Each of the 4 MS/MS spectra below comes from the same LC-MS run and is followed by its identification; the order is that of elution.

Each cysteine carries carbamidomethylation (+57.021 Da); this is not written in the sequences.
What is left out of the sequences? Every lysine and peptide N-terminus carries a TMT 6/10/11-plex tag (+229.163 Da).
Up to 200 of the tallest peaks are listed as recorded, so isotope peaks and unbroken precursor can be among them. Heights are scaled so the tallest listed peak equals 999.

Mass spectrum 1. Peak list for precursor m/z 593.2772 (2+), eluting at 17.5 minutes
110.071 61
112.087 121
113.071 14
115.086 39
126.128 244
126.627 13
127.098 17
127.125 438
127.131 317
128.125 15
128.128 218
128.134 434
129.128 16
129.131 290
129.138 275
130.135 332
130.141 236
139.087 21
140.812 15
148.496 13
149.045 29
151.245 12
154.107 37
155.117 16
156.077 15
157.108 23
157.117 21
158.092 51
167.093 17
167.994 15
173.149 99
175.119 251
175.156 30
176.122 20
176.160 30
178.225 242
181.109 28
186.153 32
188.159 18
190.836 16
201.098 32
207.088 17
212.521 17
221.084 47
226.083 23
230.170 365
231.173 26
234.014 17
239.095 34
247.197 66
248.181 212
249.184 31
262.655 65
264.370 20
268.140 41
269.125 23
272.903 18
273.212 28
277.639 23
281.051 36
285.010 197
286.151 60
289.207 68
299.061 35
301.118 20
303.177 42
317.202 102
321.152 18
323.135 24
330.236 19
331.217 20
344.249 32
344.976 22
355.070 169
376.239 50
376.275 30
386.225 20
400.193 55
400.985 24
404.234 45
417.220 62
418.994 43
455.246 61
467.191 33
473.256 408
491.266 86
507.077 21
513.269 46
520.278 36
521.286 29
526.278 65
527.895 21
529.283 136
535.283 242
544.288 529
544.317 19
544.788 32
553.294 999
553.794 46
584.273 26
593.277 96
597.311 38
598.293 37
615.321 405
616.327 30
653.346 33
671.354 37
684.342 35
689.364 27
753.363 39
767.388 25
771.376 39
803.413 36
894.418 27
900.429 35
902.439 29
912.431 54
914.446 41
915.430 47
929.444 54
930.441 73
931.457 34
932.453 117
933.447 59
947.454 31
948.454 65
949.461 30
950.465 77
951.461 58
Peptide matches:
- SSS[Phospho]PTNQR, probability 99%
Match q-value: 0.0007
Observed mass: 1184.540 Da
Explained peaks:
| m/z | ion |
|---|---|
| 112.087 | imm. R-17 |
| 126.128 | reporter |
| 127.125 | reporter |
| 127.131 | reporter |
| 128.125 | reporter |
| 128.128 | reporter |
| 128.134 | reporter |
| 129.128 | reporter |
| 129.131 | reporter |
| 129.138 | reporter |
| 130.135 | reporter |
| 130.141 | reporter |
| 157.108 | y1-18 |
| 158.092 | y1-17 |
| 175.119 | y1 |
| 176.122 | y1 13C |
| 230.170 | whole tag |
| 231.173 | whole tag 13C |
| 286.151 | y2-17 |
| 289.207 | a1 |
| 303.177 | y2 |
| 317.202 | b1 |
| 376.239 | a2 |
| 386.225 | b2-18 |
| 400.193 | y3-17 |
| 404.234 | b2 |
| 417.220 | y3 |
| 473.256 | b3-98 |
| 544.288 | precursor-98^2+ |
| 544.788 | precursor-98^2+ 13C |
| 584.273 | precursor-18^2+ |
| 593.277 | precursor^2+ |
| 597.311 | y5-18 |
| 598.293 | y5-17 |
| 615.321 | y5 |
| 616.327 | y5 13C |
| 671.354 | b5-98 |
| 684.342 | y6-98 |
| 771.376 | y7-98 |

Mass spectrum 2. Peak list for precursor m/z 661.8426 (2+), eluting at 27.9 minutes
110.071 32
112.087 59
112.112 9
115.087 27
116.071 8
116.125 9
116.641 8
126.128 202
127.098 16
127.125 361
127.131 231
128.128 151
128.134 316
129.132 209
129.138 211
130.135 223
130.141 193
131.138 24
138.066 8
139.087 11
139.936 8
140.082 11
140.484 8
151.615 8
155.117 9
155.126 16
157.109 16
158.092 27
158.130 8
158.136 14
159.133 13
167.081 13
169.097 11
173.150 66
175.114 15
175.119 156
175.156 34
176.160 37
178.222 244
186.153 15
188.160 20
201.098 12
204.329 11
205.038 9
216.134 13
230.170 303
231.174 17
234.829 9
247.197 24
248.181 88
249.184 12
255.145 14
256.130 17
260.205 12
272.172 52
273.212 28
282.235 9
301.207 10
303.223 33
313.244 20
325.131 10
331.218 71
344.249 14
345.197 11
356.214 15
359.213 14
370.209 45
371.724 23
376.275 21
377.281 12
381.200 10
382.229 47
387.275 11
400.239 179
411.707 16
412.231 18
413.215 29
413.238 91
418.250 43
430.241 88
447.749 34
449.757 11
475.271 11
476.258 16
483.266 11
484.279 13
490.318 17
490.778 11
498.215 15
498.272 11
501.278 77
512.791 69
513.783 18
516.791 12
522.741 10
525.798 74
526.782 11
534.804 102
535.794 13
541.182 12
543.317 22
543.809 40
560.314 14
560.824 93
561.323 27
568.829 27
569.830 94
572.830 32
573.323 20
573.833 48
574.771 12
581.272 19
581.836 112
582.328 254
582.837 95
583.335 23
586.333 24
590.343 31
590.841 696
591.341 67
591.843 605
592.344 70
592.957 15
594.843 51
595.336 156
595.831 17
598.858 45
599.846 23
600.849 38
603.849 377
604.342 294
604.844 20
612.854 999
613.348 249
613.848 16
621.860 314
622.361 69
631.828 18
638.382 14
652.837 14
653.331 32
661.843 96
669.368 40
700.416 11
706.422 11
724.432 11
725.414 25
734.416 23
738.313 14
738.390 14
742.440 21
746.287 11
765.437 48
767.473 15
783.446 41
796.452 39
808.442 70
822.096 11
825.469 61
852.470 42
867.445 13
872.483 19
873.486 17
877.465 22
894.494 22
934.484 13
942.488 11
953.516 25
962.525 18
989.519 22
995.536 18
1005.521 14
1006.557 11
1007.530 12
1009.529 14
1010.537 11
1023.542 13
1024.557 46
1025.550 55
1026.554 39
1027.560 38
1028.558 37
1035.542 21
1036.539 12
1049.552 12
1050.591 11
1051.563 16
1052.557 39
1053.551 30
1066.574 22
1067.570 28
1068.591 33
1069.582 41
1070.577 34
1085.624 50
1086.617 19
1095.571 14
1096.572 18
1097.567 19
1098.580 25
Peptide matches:
- TS[Phospho]PARAPGTR, probability 99%
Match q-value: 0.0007
Observed mass: 1321.671 Da
Explained peaks:
| m/z | ion |
|---|---|
| 112.087 | imm. R-17 |
| 126.128 | reporter |
| 127.125 | reporter |
| 127.131 | reporter |
| 128.128 | reporter |
| 128.134 | reporter |
| 129.132 | reporter |
| 129.138 | reporter |
| 130.135 | reporter |
| 130.141 | reporter |
| 131.138 | reporter |
| 157.109 | y1-18 |
| 158.092 | y1-17 |
| 175.119 | y1 |
| 230.170 | whole tag |
| 231.174 | whole tag 13C |
| 256.130 | PGT internal |
| 303.223 | a1 |
| 331.218 | b1 |
| 400.239 | b2-98 |
| 411.707 | b5^2+ |
| 412.231 | y4-18 |
| 413.215 | y4-17 |
| 413.238 | y8^2+ |
| 430.241 | y4 |
| 447.749 | y9-98^2+ |
| 475.271 | b8-98^2+ |
| 483.266 | y5-18 |
| 498.215 | b2 |
| 501.278 | y5 |
| 525.798 | b9-98^2+ |
| 612.854 | precursor-98^2+ |
| 652.837 | precursor-18^2+ |
| 653.331 | precursor-17^2+ |
| 661.843 | precursor^2+ |
| 724.432 | b5-98 |
| 808.442 | y8-17 |
| 825.469 | y8 |
| 894.494 | y9-98 |
| 1050.591 | b9-98 |

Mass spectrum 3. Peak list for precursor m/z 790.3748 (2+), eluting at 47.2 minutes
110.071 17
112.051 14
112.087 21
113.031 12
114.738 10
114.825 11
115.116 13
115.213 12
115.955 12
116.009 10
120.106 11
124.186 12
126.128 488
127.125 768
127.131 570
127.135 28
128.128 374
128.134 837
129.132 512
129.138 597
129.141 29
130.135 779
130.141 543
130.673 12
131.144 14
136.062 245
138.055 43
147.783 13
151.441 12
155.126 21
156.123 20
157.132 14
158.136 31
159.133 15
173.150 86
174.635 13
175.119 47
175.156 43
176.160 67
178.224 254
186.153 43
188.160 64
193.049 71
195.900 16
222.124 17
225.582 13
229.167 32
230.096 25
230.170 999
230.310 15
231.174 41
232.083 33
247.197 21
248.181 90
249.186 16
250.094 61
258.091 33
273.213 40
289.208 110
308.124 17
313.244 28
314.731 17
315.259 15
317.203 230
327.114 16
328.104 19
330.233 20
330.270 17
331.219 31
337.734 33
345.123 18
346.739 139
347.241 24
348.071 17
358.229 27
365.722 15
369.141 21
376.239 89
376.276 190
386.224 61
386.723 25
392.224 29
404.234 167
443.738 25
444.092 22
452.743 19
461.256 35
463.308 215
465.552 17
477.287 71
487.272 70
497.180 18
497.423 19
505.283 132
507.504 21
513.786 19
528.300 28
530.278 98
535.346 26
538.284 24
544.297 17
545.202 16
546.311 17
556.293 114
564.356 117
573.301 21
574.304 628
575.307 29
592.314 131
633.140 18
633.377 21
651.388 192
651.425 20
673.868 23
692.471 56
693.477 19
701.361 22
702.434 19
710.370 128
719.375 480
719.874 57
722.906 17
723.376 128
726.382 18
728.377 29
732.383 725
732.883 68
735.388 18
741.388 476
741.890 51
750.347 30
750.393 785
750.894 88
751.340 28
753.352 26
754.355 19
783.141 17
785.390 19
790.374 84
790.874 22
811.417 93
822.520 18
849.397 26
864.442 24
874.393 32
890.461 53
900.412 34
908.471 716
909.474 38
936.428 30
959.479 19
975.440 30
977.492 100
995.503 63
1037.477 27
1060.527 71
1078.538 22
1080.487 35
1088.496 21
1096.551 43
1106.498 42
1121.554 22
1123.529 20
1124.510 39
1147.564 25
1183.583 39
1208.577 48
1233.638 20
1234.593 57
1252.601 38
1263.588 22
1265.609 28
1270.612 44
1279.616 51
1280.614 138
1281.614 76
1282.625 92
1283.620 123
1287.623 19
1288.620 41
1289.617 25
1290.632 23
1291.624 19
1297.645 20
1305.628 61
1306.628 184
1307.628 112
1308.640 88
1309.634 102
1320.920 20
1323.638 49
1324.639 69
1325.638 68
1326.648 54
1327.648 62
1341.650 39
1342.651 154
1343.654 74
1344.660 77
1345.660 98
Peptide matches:
- SSTS[Phospho]PCSTSK, probability 98%
Observed mass: 1578.735 Da
Explained peaks:
| m/z | ion |
|---|---|
| 126.128 | reporter |
| 127.125 | reporter |
| 127.131 | reporter |
| 127.135 | reporter |
| 128.128 | reporter |
| 128.134 | reporter |
| 129.132 | reporter |
| 129.138 | reporter |
| 129.141 | reporter |
| 130.135 | reporter |
| 130.141 | reporter |
| 131.144 | reporter |
| 230.170 | whole tag |
| 231.174 | whole tag 13C |
| 289.208 | a1 |
| 317.203 | b1 |
| 327.114 | PCS-18 internal |
| 345.123 | PCS internal |
| 376.239 | a2 |
| 376.276 | y1 |
| 386.224 | b2-18 |
| 404.234 | b2 |
| 463.308 | y2 |
| 477.287 | a3 |
| 487.272 | b3-18 |
| 505.283 | b3 |
| 564.356 | y3 |
| 574.304 | b4-98 |
| 575.307 | b4-98 13C |
| 633.377 | y4-18 |
| 651.388 | y4 |
| 741.388 | precursor-98^2+ |
| 741.890 | precursor-98^2+ 13C |
| 790.374 | precursor^2+ |
| 790.874 | precursor^2+ 13C |
| 811.417 | y5 |
| 890.461 | y6-18 |
| 908.471 | y6 |
| 909.474 | y6 13C |
| 977.492 | y7-98 |
| 1078.538 | y8-98 |
| 1106.498 | b9-98 |

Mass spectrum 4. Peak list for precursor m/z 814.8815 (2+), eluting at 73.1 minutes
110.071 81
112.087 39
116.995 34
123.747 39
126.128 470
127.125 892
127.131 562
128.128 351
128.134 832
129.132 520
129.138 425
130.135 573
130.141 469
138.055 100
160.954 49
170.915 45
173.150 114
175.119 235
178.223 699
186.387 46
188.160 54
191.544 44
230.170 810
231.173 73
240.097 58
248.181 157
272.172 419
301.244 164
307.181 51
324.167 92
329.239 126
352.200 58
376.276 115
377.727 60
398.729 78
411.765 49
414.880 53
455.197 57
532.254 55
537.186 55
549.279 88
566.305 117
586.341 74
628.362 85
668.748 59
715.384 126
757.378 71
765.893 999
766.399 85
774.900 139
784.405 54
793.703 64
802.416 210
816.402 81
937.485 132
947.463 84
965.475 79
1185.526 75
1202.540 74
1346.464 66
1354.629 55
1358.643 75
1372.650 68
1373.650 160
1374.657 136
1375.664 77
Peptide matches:
- VQEESYPQS[Phospho]PR, probability 99%
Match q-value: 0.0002
Observed mass: 1627.748 Da
Explained peaks:
| m/z | ion |
|---|---|
| 112.087 | imm. R-17 |
| 126.128 | reporter |
| 127.125 | reporter |
| 127.131 | reporter |
| 128.128 | reporter |
| 128.134 | reporter |
| 129.132 | reporter |
| 129.138 | reporter |
| 130.135 | reporter |
| 130.141 | reporter |
| 175.119 | y1 |
| 230.170 | whole tag |
| 231.173 | whole tag 13C |
| 272.172 | y2 |
| 301.244 | a1 |
| 329.239 | b1 |
| 566.305 | y5-98 |
| 586.341 | b3 |
| 715.384 | b4 |
| 765.893 | precursor-98^2+ |
| 766.399 | precursor-98^2+ 13C |
| 784.405 | b5-18 |
| 802.416 | b5 |
| 937.485 | a6 |
| 947.463 | b6-18 |
| 965.475 | b6 |
| 1202.540 | y10-98 |

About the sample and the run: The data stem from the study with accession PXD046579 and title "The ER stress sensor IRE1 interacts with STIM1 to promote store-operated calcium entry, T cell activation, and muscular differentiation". The sample material stems from Mus musculus. Proteolysis: trypsin. Note that the data were acquired on Orbitrap Fusion Lumos with HCD fragmentation.